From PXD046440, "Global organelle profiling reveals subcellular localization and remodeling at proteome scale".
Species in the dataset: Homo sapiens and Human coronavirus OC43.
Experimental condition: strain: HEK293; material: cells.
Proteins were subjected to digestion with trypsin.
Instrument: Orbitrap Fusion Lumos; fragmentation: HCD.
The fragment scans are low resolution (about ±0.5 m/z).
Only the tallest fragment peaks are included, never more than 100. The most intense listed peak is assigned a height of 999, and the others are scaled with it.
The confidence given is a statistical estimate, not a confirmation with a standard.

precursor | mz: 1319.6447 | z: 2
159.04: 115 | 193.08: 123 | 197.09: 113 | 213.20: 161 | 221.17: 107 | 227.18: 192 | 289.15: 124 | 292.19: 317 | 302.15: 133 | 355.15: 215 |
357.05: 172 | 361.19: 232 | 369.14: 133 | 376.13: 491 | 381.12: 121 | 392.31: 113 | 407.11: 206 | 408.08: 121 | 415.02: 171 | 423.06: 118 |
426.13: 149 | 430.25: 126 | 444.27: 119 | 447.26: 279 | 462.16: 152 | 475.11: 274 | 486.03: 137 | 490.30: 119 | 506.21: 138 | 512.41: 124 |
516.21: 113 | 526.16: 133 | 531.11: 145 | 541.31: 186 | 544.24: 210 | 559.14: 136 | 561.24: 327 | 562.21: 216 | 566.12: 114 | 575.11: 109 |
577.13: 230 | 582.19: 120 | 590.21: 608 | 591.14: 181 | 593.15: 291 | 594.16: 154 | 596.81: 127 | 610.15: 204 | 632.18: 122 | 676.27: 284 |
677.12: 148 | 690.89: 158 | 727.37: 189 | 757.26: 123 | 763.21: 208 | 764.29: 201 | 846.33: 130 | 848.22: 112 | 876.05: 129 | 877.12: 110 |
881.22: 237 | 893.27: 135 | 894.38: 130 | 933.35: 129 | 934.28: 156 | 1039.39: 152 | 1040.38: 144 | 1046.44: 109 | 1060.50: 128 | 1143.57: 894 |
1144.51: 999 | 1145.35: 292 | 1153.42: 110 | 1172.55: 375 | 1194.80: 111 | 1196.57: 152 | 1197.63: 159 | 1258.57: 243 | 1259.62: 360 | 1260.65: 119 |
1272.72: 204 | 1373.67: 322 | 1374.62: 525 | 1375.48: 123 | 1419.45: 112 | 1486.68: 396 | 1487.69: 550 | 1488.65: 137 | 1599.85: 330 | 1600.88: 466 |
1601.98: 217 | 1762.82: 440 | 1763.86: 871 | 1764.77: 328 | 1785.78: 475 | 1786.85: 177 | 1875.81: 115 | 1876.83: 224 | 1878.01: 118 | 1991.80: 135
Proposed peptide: AVYQDADIYLLDDPLSAVDAEVSR, probability 99%
Molecular formula: C116H180N28O42; Bonds covered: 16 of 23; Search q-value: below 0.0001; Species: Homo sapiens; Residues the ladder does not order: A1-Q4, A6-D7, A17-V18, V22-R24
What each peak is:
  361.19 y3
  444.27 b4-H2O
  462.16 b4
  490.30 y4
  544.24 y5-NH3
  559.14 b5-H2O
  561.24 y5
  577.13 b5
  676.27 y6
  677.12 y6 isotope
  763.21 b7
  846.33 y8
  933.35 y9
  1039.39 b9
  1046.44 y10
  1143.57 y11
  1258.57 y12
  1373.67 y13
  1486.68 y14
  1599.85 y15
  1762.82 y16
  1875.81 y17